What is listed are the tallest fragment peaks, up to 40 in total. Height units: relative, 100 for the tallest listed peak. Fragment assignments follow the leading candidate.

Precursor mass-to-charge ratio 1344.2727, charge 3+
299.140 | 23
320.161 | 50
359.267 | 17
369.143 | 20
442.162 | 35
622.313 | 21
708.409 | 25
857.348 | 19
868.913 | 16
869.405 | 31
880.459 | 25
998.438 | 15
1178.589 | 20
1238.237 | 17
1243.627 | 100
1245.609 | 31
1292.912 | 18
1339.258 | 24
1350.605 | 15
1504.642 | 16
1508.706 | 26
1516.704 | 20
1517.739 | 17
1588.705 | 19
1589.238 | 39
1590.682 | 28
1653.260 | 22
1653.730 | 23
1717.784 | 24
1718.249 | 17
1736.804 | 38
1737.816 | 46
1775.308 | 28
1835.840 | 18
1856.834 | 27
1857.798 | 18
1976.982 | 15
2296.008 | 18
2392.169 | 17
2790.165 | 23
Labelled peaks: 320.161 (b(3)) | 359.267 (y(3)) | 442.162 (int. YYD) | 622.313 (y(10) 2+) | 708.409 (y(5)) | 868.913 (y(15) 2+) | 880.459 (y(7)) | 1243.627 (y(10)) | 1516.704 (y(13)) | 1736.804 (y(15)) | 1737.816 (y(15) iso1) | 1835.840 (y(16))
Match: GVYYDEEC(+57.02)SSEELDHGVLLVGYGTDPEHGDYWIVK
ID confidence: toss-up, 60%
Alternative assignments: something else (toss-up, 40%)
Measured neutral mass: 4029.796 Da

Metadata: The proteins underwent trypsin digestion. Dissociation method: HCD.